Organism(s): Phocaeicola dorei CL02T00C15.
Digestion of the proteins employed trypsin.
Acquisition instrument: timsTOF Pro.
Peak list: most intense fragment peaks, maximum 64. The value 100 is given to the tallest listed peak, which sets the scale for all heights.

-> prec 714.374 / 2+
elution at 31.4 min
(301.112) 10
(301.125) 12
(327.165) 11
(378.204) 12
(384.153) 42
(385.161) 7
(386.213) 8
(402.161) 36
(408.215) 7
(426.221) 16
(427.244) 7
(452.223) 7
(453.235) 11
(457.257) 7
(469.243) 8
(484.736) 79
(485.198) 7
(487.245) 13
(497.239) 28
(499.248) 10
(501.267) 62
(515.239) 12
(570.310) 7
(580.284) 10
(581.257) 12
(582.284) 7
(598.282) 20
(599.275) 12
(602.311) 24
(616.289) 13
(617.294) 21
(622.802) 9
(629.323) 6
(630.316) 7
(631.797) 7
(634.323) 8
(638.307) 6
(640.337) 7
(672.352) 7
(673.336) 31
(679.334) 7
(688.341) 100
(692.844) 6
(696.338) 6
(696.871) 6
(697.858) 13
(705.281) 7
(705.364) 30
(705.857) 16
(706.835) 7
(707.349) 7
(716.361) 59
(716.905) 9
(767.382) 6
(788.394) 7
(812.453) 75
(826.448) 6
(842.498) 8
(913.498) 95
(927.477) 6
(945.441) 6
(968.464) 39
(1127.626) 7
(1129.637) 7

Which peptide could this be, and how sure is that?
#1 DGQTITPITPEQK (prob. 99%)

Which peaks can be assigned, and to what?
301.112,b(3)
384.153,b(4)-H2O
402.161,b(4)
457.257,y(8)^2
497.239,b(5)-H2O
501.267,y(4)
515.239,b(5)
598.282,b(6)-H2O
599.275,b(6)-NH3
602.311,y(5)
616.289,b(6)
705.364,precursor-H2O^2
705.857,precursor-NH3^2
812.453,y(7)
913.498,y(8)
927.477,b(9)
1127.626,y(10)

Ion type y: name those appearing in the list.
y4, y5, y7, y8 and y10.

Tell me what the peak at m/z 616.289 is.
m/z: 616.289 | Ion: b(6) | Description: the first 6 residues (DGQTIT), charge 1+